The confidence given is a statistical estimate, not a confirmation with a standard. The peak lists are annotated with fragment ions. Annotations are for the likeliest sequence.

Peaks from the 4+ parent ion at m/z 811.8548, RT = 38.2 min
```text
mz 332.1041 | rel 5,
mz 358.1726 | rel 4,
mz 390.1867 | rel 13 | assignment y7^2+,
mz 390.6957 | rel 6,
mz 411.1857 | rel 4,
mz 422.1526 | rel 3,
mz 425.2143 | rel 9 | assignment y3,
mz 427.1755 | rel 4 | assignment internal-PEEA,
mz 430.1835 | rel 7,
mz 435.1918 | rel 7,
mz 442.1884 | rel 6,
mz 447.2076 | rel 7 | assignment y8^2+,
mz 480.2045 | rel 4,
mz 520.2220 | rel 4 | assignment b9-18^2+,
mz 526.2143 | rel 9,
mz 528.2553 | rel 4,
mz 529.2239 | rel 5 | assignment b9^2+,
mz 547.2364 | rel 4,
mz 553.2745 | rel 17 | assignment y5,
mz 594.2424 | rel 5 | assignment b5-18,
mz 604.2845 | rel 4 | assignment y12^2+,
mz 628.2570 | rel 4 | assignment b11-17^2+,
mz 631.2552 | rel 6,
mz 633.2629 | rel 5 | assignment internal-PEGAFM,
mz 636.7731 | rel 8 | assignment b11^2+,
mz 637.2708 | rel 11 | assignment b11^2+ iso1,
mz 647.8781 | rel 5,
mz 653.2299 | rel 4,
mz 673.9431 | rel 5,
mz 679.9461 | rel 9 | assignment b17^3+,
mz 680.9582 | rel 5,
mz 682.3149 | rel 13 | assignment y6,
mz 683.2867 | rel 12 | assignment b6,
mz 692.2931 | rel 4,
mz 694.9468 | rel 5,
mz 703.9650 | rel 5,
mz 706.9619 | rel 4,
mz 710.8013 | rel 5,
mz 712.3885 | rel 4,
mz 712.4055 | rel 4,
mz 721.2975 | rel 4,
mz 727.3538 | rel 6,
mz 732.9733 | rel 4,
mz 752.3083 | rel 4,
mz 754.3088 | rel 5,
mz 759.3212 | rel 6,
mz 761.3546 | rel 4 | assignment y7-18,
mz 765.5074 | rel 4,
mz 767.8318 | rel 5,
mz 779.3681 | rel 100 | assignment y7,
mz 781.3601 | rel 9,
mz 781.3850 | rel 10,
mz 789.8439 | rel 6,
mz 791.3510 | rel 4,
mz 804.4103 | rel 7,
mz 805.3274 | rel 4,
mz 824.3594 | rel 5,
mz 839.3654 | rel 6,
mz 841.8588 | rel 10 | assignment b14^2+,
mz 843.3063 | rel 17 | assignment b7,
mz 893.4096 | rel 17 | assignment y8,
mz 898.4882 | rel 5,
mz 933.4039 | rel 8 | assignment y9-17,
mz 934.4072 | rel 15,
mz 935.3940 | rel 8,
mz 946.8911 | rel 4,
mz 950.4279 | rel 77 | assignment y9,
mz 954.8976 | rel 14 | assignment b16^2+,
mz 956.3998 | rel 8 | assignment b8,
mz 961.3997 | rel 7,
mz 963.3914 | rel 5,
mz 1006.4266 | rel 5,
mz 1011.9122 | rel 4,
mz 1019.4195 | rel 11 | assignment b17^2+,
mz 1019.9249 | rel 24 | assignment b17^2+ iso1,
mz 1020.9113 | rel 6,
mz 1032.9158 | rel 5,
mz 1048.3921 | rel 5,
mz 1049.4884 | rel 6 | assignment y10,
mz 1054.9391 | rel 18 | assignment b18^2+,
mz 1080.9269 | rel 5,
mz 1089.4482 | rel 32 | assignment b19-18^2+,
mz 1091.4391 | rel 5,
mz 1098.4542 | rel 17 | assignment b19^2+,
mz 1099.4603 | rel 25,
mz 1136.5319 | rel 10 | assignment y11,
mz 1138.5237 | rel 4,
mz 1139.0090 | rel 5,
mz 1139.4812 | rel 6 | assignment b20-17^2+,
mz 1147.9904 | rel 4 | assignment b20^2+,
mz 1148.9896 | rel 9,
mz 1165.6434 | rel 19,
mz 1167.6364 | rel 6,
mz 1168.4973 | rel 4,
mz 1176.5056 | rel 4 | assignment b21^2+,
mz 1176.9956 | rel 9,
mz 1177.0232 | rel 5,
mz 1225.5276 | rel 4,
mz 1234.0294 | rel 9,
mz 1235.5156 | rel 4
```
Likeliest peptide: LHC(+57.02)NSAC(+57.02)LTNTIHC(+57.02)PEEASVGNPEGAFMK (firm, 99%)
Molecular formula: C134H210N40O46S4
Calculated mass: 3243.4206 Da
Mass error: -9.4 ppm
Intensity explained: 57%
Bonds covered: 16 of 28
Precursor neutral mass: 3243.390 Da

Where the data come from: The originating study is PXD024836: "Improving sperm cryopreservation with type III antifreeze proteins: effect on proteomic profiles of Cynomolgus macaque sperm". Sample details: organism: Macaca fascicularis; material: sperm. Enzyme used for proteolysis: trypsin. The experiment used timsTOF Pro as its mass spectrometer.